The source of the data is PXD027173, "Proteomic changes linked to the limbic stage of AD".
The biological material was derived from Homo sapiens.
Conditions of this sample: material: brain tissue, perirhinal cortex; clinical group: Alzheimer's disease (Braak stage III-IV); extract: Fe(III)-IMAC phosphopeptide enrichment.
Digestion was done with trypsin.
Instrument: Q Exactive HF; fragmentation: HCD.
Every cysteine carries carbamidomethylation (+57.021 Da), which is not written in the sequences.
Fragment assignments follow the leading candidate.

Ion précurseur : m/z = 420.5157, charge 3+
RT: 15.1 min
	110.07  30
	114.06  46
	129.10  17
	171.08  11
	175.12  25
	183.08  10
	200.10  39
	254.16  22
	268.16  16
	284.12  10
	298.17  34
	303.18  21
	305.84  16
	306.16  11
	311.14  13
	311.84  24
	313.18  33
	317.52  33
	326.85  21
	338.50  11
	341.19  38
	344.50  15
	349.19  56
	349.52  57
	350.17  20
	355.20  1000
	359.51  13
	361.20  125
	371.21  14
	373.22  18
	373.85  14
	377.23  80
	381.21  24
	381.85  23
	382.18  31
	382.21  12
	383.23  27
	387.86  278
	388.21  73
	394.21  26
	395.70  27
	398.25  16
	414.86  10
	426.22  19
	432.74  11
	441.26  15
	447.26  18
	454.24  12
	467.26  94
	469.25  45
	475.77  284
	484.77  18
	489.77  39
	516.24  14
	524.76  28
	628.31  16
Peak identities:
y1 +R: 175.12
y2 +Q: 303.18
y4^2 +PS(ph): 284.12
y6^2 +KR: 426.22
b1 +(ac)-A: 114.06
y4-H3PO4: 469.25
y5-H3PO4^2: 313.18
y6-H3PO4^2: 377.23
y7-H3PO4^2: 441.26
y8-H3PO4^2: 524.76
b2-H3PO4: 183.08
b3-H3PO4: 311.14
b5-H3PO4^2: 298.17
precursor-H3PO4^3: 387.86
Assignment: (ac)-AS(ph)QKRPS(ph)QR (99%)
Molecular formula: C44H80N18O21P2
Theoretical neutral mass: 1258.5221 Da
Precursor mass error: +2.5 ppm
Matched intensity: 22%
Bond coverage: 5 of 8
Protein's organism: Homo sapiens
Measured neutral mass: 1258.525 Da
Residues whose order the peaks leave open: S2-Q3, K4-R5, P6-S7